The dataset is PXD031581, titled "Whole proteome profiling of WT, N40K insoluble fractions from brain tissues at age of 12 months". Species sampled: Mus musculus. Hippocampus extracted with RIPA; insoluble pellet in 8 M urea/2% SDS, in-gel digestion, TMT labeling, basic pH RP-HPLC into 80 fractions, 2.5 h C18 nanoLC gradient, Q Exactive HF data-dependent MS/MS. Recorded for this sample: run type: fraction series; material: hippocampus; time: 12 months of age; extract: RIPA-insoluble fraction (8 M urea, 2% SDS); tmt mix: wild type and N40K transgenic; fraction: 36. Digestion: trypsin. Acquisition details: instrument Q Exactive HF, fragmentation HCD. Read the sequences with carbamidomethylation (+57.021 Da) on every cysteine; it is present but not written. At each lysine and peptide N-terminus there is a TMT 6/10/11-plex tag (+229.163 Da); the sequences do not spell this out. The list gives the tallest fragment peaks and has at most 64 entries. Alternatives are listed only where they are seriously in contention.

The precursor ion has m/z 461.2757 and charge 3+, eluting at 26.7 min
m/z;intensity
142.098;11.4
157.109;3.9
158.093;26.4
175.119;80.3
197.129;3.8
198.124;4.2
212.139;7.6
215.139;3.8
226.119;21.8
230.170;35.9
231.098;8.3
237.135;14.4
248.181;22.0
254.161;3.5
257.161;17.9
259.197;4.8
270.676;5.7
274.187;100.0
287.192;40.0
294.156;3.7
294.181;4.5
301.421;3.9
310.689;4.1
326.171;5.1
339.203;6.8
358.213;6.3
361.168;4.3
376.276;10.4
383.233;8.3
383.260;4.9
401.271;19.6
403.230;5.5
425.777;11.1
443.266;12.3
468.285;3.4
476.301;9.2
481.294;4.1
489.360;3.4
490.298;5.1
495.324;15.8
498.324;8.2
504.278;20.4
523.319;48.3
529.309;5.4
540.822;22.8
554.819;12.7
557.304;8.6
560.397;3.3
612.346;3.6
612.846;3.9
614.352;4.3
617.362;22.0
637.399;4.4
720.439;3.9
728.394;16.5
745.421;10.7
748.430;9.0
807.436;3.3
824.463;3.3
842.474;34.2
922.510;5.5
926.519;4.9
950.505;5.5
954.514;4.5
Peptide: GPRPQLTEVR, probability 99%
Molecular formula: C57[13C]4H105N18[15N]O17; Theoretical neutral mass: 1380.8040 Da; Precursor mass error: +0.9 ppm; Share of listed intensity explained: 69%; Cleavages seen: 8 of 9; Protein: Tetratricopeptide repeat protein 7B (Ttc7b, E9Q6P5); Species: Mus musculus; Neutral mass: 1380.805 Da
Peak assignments: 157.109 y1-H2O, 158.093 y1-NH3, 175.119 y1, 197.129 internal-LT-H2O, 198.124 internal-PQ-CO, 215.139 internal-LT, 226.119 internal-PQ, 230.170 intact tag, 231.098 internal-TE, 254.161 internal-PR, 257.161 y2-NH3, 259.197 a1, 270.676 b3++, 274.187 y2, 287.192 b1, 310.689 b4-NH3++, 339.203 internal-PQL, 383.233 b5++, 403.230 y3, 481.294 b7-H2O++, 490.298 b7++, 504.278 y4, 523.319 b3-NH3, 554.819 b8++, 617.362 y5, 637.399 b4, 728.394 y6-NH3, 745.421 y6, 748.430 b5-NH3, 824.463 y7-H2O, 842.474 y7